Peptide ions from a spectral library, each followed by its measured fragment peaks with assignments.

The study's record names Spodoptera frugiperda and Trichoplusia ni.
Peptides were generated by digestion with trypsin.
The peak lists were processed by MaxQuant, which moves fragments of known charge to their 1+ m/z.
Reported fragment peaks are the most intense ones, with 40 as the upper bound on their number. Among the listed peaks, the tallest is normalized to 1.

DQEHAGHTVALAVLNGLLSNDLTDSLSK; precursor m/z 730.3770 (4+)
1613.794 0.38 <b16>
1329.653 0.45 <b13>
1230.601 0.05
1230.580 1.00 <b12>
1192.614 0.09 <y11>
1159.550 0.46 <b11>
1079.520 0.25 <y10>
1046.464 0.45 <b10>
1028.457 0.04 <b10-H2O>
992.492 0.09 <y9>
975.424 0.07 <b9>
932.596 0.06
876.362 0.10 <b8>
778.889 0.05 <b15^2+>
763.420 0.09 <y7>
721.876 0.06 <b14^2+>
650.337 0.15 <y6>
606.795 0.04 <b12-H2O^2+>
596.285 0.13
566.280 0.05
434.260 0.08 <y4>
285.157 0.06 <int(LNG)>
246.155 0.07
234.145 0.09 <y2>
229.155 0.18
229.119 0.04 <int(DL)>
228.134 0.07 <int(LN)>
201.124 0.06 <int(TV)>
187.108 0.08
185.164 0.05
185.093 0.03
175.120 0.08
172.072 0.05 <int(NG)>
156.077 0.06
147.113 0.10 <y1>
136.076 0.09
130.087 0.06 <y1-NH3>
129.103 0.08 <y1-H2O>
120.081 0.16
110.071 0.07 <Imm-H>
Conf.: almost certain, 99%

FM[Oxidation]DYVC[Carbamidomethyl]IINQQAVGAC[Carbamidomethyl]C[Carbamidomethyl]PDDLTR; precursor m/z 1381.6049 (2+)
2091.947 0.11
1817.830 0.24 <y16>
1704.742 0.36 <y15>
1687.727 0.07 <y15-NH3>
1573.679 0.09 <y14-NH3>
1462.643 0.16 <y13>
1445.618 0.12 <y13-NH3>
1334.584 0.38 <y12>
1263.546 0.35 <y11>
1164.477 1.00 <y10>
1107.457 0.17 <y9>
1036.418 0.24 <y8>
945.383 0.09 <b7>
881.383 0.06 <b7-CH4SO>
876.388 0.18 <y7>
832.299 0.07 <b6>
740.333 0.06
716.357 0.32 <y6>
672.270 0.13 <b5>
644.275 0.10 <a5>
608.270 0.07 <b5-CH4SO>
573.203 0.23 <b4>
545.207 0.23 <a4>
525.198 0.07 <int(M[Oxidation]DYV)>
504.278 0.39 <y4>
454.130 0.06
426.132 0.13 <int(M[Oxidation]DY)>
423.170 0.07 <int(YVC[Carbamidomethyl])>
410.138 0.48 <b3>
389.251 0.45 <y3>
378.167 0.08 <int(DYV)>
295.111 0.22 <b2>
279.097 0.07 <int(DY)>
276.167 0.11 <y2>
274.122 0.11 <int(C[Carbamidomethyl]I)>
263.070 0.13 <int(M[Oxidation]D)>
246.127 0.08 <int(C[Carbamidomethyl]I-CO)>
214.086 0.28
175.119 0.21 <y1>
120.081 0.09 <Imm-F>
Conf.: almost certain, 99%